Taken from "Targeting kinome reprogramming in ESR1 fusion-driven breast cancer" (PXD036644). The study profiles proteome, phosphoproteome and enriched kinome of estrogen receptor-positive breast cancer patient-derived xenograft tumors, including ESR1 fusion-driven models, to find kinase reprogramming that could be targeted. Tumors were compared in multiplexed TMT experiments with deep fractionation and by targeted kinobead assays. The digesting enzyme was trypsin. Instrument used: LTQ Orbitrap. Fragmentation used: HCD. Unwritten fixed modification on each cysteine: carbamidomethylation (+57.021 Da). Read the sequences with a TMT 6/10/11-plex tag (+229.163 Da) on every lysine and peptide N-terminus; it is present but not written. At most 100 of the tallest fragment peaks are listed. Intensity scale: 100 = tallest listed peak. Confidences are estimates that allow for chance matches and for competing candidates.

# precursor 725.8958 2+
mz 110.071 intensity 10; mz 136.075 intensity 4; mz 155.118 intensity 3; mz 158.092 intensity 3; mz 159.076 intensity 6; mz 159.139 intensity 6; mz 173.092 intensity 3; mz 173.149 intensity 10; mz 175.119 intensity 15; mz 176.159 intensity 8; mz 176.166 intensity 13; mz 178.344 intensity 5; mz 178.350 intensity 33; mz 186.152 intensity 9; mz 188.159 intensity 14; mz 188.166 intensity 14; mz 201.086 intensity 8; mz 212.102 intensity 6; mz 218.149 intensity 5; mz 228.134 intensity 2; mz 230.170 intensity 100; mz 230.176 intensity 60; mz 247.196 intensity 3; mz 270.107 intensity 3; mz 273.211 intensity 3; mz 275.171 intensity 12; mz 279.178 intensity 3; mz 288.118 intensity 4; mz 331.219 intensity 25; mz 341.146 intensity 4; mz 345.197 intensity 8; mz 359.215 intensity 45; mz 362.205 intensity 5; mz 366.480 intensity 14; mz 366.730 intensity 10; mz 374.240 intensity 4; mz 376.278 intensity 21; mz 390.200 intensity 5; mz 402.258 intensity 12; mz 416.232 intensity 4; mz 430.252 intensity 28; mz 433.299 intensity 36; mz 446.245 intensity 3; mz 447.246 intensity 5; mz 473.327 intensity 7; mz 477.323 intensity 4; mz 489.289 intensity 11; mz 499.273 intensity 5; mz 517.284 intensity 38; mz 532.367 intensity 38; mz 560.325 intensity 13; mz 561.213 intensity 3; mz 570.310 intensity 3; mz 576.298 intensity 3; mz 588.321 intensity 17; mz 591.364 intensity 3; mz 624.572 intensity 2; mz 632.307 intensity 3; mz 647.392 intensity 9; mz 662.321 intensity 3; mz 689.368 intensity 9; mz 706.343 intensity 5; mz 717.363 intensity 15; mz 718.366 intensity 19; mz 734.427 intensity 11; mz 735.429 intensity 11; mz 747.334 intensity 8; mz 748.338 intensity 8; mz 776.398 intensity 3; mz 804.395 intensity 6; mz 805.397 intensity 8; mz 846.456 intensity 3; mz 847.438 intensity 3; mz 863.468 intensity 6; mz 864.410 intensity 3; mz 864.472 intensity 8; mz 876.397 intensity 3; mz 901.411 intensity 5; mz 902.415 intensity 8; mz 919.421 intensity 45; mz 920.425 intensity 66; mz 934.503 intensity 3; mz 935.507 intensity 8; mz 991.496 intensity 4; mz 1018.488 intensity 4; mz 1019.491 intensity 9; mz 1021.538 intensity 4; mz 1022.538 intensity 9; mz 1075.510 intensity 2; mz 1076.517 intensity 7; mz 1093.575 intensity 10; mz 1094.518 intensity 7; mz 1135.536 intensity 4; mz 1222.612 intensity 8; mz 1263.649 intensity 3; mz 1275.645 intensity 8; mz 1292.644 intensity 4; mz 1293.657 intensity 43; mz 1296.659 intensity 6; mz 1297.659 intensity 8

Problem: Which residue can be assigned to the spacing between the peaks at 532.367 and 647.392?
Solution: They sit 115.025 apart, and that matches aspartate (D) (residue mass 115.027).

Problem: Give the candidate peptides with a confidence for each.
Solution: EASAESDVGK (high, 90%)

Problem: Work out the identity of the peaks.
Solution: 230.17: cleaved tag, 359.22: b1, 919.42: b7, 517.28: b3, 532.37: y3, 433.30: y2, 430.25: b2, 331.22: a1, 376.28: y1, 588.32: b4, 717.36: b5, 560.33: a4, 402.26: a2, 489.29: a3, 734.43: y5, 689.37: a5, 647.39: y4, 863.47: y6, 804.40: b6, 499.27: b3-18, 901.41: b7-18, 1018.49: b8, 288.12: int. SAE, 1021.54: y8, 934.50: y7, 570.31: b4-18, 776.40: a6, 270.11: int. SAE-18, 1075.51: b9

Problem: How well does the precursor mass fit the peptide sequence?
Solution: m/z (calc) = 725.8931; error = +3.7 ppm.

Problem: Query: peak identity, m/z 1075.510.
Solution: m/z 1075.510 represents b9, namely the first 9 residues (EASAESDVG), charge 1+.